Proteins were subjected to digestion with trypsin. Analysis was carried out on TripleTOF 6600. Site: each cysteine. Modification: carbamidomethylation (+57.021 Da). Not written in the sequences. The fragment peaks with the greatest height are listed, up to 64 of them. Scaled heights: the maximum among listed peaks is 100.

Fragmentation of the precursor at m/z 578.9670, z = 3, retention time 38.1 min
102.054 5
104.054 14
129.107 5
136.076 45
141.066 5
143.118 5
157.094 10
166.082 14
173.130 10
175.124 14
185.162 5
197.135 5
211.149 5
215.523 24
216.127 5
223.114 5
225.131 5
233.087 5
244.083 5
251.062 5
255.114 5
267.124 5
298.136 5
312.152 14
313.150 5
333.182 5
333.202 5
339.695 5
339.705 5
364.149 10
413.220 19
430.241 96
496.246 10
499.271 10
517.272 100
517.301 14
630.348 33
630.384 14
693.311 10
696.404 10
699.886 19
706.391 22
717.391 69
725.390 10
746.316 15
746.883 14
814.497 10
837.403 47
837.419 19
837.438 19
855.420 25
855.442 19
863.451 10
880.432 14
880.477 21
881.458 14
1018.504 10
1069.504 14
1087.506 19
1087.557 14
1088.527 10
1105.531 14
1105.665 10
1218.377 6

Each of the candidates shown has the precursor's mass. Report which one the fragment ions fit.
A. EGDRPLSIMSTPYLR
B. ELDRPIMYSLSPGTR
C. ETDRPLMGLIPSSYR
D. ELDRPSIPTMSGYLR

It is B, ELDRPIMYSLSPGTR.

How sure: confident
Assigned peaks:
517.272  y5
430.241  y4
717.391  y7
136.076  Imm-Y
630.348  y6
706.391  b6-H2O
413.220  y4-NH3
837.419  b7-H2O
855.442  b7
1087.506  b9-H2O
104.054  Imm-M
746.883  y13++
1105.531  b9
1088.527  b9-NH3
496.246  b4-H2O
499.271  y5-H2O
1018.504  b8
102.054  a1
211.149  int PI
333.182  y3